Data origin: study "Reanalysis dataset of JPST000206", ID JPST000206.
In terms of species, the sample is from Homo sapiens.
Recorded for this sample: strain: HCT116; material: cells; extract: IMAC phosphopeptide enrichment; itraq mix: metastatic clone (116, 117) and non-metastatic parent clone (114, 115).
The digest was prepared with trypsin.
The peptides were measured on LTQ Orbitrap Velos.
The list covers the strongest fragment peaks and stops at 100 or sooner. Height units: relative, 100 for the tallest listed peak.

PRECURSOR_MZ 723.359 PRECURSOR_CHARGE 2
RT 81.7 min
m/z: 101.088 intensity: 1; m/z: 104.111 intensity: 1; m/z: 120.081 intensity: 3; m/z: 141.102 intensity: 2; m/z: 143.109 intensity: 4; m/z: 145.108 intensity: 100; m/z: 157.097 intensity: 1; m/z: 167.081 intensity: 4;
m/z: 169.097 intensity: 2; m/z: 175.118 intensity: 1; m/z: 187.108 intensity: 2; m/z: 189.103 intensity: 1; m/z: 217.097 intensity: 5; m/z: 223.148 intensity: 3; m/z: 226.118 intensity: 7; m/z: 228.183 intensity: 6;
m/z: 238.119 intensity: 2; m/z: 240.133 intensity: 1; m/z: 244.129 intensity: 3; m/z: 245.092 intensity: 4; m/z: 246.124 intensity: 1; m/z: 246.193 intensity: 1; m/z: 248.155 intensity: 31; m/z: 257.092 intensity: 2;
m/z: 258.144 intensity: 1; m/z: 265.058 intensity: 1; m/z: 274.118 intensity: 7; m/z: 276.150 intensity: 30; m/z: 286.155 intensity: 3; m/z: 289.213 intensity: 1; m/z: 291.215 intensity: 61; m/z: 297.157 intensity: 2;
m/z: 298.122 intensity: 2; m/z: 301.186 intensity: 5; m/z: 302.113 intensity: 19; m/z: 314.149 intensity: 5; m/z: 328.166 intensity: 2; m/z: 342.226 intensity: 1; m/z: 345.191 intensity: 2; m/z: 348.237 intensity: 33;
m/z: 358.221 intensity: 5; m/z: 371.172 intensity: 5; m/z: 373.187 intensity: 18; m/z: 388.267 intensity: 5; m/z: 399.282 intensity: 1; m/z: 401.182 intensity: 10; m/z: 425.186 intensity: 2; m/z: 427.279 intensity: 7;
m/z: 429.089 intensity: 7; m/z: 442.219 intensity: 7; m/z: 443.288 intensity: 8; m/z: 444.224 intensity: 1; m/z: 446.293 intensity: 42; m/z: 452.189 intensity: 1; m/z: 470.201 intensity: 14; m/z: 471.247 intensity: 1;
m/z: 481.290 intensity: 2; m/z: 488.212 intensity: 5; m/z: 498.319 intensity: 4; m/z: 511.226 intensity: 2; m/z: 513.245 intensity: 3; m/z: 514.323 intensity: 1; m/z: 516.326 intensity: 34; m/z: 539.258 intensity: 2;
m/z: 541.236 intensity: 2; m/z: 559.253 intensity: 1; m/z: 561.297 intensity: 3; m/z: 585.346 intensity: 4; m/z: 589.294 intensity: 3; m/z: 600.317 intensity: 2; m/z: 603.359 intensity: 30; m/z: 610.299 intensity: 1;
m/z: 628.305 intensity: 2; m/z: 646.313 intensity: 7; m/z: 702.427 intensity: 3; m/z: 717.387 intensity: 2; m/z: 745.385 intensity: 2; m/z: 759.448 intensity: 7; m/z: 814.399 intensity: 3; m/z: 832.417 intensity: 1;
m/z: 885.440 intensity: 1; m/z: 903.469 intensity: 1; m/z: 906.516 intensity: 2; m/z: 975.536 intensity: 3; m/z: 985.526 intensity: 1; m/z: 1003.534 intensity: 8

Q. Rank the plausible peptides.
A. [iTRAQ4plex]-MPS[Phospho]FGVSAPGK[iTRAQ4plex] (0.99)

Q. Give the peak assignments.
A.
* 145.11 = whole tag
* 291.22 = y1
* 516.33 = y4
* 348.24 = y2
* 248.16 = a1
* 276.15 = b1
* 603.36 = y5
* 226.12 = APG internal
* 646.31 = b5-H3PO4
* 759.45 = y7
* 427.28 = y3-H2O
* 585.35 = y5-H2O
* 498.32 = y4-H2O
* 702.43 = y6
* 120.08 = Imm-F
* 975.54 = y9-H3PO4
* 244.13 = GVS internal
* 589.29 = b4-H3PO4
* 745.39 = b6-H3PO4
* 906.52 = y8
* 169.10 = AP internal
* 187.11 = VS internal
* 141.10 = AP-CO internal
* 832.42 = b7-H3PO4
* 157.10 = GV internal
* 258.14 = VSA internal
* 265.06 = PS[Phospho] internal
* 240.13 = VSA-H2O internal